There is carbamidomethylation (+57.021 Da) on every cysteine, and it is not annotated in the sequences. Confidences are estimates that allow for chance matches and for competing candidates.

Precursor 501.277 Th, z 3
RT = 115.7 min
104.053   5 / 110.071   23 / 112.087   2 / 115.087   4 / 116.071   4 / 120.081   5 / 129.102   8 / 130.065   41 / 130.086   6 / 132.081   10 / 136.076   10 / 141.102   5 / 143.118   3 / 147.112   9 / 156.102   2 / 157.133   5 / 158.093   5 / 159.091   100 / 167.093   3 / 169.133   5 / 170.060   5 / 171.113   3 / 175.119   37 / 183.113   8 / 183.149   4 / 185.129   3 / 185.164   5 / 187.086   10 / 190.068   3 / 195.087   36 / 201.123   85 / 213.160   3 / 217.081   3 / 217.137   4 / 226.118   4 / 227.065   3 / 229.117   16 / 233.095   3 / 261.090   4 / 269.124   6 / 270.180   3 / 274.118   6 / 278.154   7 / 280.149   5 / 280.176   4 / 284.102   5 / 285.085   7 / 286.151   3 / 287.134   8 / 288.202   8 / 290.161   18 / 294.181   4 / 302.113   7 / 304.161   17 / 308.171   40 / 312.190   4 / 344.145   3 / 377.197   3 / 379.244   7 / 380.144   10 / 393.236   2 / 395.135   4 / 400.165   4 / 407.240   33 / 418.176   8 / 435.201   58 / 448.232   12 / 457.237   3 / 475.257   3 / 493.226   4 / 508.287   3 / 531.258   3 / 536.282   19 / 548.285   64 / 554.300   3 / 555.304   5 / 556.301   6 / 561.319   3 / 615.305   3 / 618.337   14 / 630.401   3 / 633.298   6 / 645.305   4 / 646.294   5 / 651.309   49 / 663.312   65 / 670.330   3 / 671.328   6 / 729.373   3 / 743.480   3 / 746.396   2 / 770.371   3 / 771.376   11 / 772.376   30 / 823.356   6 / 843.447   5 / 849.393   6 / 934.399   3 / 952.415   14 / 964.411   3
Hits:
1) LAPITYPQGLAMAR (probable, 90%)
Calculated monoisotopic mass: 1500.8123 Da; Explained intensity: 10%; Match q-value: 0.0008; Source protein: Ras-related C3 botulinum toxin substrate 3 (Rac3, P60764); Taxon: Mus musculus; Observed mass: 1500.809 Da; Residues whose order the peaks leave open: L1-A2, P3-Y6, M12-A13
Peaks accounted for: 175.119 (y1) | 618.337 (y6) | 448.232 (y4) | 136.076 (imm Y) | 104.053 (imm M) | 158.093 (y1-NH3) | 157.133 (a2) | 843.447 (y8) | 377.197 (y3) | 729.373 (y7-NH3) | 185.129 (b2) | 561.319 (y5) | 112.087 (imm R-NH3) | 746.396 (y7)

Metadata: The material is from Mus musculus. Digestion enzyme: trypsin. The data come from Q Exactive Plus.